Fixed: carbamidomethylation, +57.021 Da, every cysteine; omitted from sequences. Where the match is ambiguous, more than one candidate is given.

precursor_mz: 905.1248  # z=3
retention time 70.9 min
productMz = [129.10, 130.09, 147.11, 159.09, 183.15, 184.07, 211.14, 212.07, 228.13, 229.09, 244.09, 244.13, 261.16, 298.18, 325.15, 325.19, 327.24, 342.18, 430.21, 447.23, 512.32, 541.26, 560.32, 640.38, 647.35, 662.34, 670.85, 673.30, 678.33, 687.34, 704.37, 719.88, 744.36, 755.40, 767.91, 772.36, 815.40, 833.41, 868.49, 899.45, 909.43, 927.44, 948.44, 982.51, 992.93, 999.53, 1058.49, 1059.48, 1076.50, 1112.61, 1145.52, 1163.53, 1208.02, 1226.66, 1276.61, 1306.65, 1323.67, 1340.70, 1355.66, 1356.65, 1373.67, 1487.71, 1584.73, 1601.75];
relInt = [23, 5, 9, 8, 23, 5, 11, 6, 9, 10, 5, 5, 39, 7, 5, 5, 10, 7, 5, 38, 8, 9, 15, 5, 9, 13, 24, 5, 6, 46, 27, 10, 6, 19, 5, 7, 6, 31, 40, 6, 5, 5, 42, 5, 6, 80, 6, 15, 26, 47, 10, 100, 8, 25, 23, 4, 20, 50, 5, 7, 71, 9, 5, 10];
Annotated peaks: 147.11 y(1) +K, 261.16 y(2) +N, 447.23 y(3) +W, 560.32 y(4) +L, 647.35 y(5) +S, 704.37 y(6) +G, 833.41 y(7) +E, 948.44 y(8) +D, 1076.50 y(9) +Q, 1163.53 y(10) +S, 1276.61 y(11) +L, 1373.67 y(12) +P, 687.34 y(12)^2, 1487.71 y(13) +N, 744.36 y(13)^2, 1601.75 y(14) +N, 327.24 b(3) +KVV, 512.32 b(5) +GQ, 640.38 b(6) +Q, 755.40 b(7) +D, 868.49 b(8) +L, 999.53 b(9) +M, 1112.61 b(10) +I, 1226.66 b(11) +N, 1340.70 b(12) +N, 670.85 b(12)^2, 129.10 y(1)-H2O, 130.09 y(1)-NH3, 244.13 y(2)-NH3, 430.21 y(3)-NH3, 815.40 y(7)-H2O, 1058.49 y(9)-H2O, 1059.48 y(9)-NH3, 1145.52 y(10)-H2O, 1355.66 y(12)-H2O, 1356.65 y(12)-NH3, 678.33 y(12)-H2O^2, 1584.73 y(14)-NH3, 211.14 b(2)-NH3, 982.51 b(9)-NH3, 1323.67 b(12)-NH3, 662.34 b(12)-NH3^2, 899.45 prec-NH3^3, 228.13 int. IN, 229.09 int. NN, 244.09 int. QD, 298.18 int. PLS, 325.19 int. NPL, 342.18 int. INN, 541.26 int. PLSQD, 159.09 imm(W)
Likeliest peptide: KVVGQQDLMINNPLSQDEGSLWNK
Estimated confidence: 0.99
Mods: none | Molecular formula: C117H189N33O39S | Theoretical neutral mass: 2712.3541 Da | Error: -0.6 ppm | Intensity explained: 92% | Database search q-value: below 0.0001 | Source protein: TBC1 domain family member 5 (TBC1D5, Q92609) | Position in protein: 129-152 | Precursor neutral mass: 2712.353 Da | Order taken from the database: K1-V3, G4-Q5

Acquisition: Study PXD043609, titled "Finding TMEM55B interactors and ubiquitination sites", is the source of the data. The sample was sourced from Homo sapiens. Recorded for this sample: strain: U2OS; material: cells; genotype: overexpression of TMEM55B-GFP; extract: GFP immunoprecipitation, gel bands. Protease used: trypsin. Spectra from Orbitrap Fusion Lumos, fragmentation method HCD.